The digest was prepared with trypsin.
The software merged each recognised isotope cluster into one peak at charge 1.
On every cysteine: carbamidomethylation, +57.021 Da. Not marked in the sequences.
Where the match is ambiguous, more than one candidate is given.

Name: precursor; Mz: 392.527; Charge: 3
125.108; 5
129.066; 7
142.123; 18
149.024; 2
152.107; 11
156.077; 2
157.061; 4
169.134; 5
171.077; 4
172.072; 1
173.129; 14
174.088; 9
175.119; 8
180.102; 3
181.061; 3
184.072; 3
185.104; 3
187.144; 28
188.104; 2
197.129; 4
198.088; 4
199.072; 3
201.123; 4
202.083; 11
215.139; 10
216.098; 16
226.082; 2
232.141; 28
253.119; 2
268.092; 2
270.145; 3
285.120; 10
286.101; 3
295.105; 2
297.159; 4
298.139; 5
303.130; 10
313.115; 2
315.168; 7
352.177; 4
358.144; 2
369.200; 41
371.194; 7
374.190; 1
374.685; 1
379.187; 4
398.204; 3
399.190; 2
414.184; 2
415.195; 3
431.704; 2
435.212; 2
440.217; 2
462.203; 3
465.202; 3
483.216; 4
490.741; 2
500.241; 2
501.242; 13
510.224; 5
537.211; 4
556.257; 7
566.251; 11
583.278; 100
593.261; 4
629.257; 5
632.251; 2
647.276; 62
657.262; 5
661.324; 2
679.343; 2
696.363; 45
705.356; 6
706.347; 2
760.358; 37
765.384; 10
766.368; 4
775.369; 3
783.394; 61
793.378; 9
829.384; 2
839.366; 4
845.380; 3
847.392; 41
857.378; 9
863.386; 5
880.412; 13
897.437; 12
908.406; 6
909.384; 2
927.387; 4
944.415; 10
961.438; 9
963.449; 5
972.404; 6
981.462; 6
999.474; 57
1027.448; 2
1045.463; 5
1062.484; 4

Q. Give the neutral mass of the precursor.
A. 1174.559 Da, which is the difference m/z − 1.00728 multiplied by 3.

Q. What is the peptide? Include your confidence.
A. LTNSLM[Oxidation]MHGR
P(correct): 0.95

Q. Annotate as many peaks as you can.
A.
| m/z | ion |
|---|---|
| 175.12 | y1 |
| 232.14 | y2 |
| 369.20 | y3 |
| 185.10 | y3^2+ |
| 500.24 | y4 |
| 647.28 | y5 |
| 760.36 | y6 |
| 847.39 | y7 |
| 961.44 | y8 |
| 1062.48 | y9 |
| 215.14 | b2 |
| 352.18 | y3-NH3 |
| 483.22 | y4-NH3 |
| 583.28 | y5-CH4SO |
| 696.36 | y6-CH4SO |
| 783.39 | y7-CH4SO |
| 829.38 | y7-H2O |
| 415.20 | y7-H2O^2+ |
| 897.44 | y8-CH4SO |
| 1045.46 | y9-NH3 |
| 197.13 | b2-H2O |
| 398.20 | b4-H2O |
| 399.19 | b4-NH3 |
| 187.14 | a2 |
| 371.19 | p-CH4SO^3+ |
| 285.12 | internal TNS-H2O |
| 303.13 | internal TNS |
| 315.17 | internal NSL |
| 462.20 | internal NSLM[Oxidation] |

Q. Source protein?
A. 40S ribosomal protein S5 (LOC118262300, A0A2H1VL06, Spodoptera frugiperda), residues 87 to 96; number of other genes with the same peptide: 4.

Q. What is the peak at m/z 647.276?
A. The peak at m/z 647.276 is y5: the last 5 residues (MMHGR), charge 1+.